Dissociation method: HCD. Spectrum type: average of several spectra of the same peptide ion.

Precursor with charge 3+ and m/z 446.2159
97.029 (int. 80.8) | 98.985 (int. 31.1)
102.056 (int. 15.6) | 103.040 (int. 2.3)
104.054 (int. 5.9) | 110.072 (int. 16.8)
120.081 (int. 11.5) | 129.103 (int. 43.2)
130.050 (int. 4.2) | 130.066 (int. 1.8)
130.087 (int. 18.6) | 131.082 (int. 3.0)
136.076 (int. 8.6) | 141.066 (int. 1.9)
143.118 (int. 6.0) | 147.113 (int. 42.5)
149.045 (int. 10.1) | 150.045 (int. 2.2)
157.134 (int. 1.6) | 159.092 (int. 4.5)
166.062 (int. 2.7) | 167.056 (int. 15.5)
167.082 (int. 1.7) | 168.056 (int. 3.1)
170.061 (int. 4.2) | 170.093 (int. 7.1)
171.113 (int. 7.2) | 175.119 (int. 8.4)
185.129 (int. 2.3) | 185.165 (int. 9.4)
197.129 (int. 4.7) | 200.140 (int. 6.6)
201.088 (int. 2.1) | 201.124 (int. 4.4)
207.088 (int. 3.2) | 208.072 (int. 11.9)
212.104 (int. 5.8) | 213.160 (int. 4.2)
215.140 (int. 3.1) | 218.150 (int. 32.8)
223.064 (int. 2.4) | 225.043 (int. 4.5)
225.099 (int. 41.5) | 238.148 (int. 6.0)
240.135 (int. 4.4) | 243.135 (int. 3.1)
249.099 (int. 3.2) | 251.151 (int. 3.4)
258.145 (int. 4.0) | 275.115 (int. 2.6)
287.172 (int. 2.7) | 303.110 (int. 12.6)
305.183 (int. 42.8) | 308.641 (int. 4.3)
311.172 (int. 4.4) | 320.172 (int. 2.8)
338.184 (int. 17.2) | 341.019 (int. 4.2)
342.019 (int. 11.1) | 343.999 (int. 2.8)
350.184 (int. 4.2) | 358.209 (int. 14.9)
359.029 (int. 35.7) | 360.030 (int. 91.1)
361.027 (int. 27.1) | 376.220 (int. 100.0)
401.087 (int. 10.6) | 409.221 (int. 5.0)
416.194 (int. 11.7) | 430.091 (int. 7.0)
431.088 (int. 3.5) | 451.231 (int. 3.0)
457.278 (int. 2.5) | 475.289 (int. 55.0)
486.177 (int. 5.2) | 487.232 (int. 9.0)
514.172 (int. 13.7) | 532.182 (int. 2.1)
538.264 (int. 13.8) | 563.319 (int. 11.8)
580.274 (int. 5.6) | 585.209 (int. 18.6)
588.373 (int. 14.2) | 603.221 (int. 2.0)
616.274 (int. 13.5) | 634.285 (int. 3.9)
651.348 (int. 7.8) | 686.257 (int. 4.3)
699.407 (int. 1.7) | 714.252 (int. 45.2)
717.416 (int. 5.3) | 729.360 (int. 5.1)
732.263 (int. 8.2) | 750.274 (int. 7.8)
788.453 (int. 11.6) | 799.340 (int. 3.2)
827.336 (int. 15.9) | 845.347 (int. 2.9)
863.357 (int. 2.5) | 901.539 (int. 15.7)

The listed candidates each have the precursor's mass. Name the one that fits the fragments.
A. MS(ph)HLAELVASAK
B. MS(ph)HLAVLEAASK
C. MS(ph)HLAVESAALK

MS(ph)HLAELVASAK, choice A. The b and y ion matches total 10 for A, 6 for B and 4 for C.

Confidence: 0.99
Fragment annotation: {"y1": 147.113, "y2": 218.150, "y3": 305.183, "y4": 376.220, "y5": 475.289, "y5 2+": 238.148, "y6": 588.373, "y7": 717.416, "y8": 788.453, "y9": 901.539, "y1-H2O": 129.103, "y1-NH3": 130.087, "y2-H2O": 200.140, "y2-NH3": 201.124, "y3-H2O": 287.172, "y4-H2O": 358.209, "y5-H2O": 457.278, "y7-H2O": 699.407, "VAS-H2O internal": 240.135, "VAS internal": 258.145, "HLAE internal": 451.231, "E immonium": 102.056, "M immonium": 104.054, "H immonium": 110.072}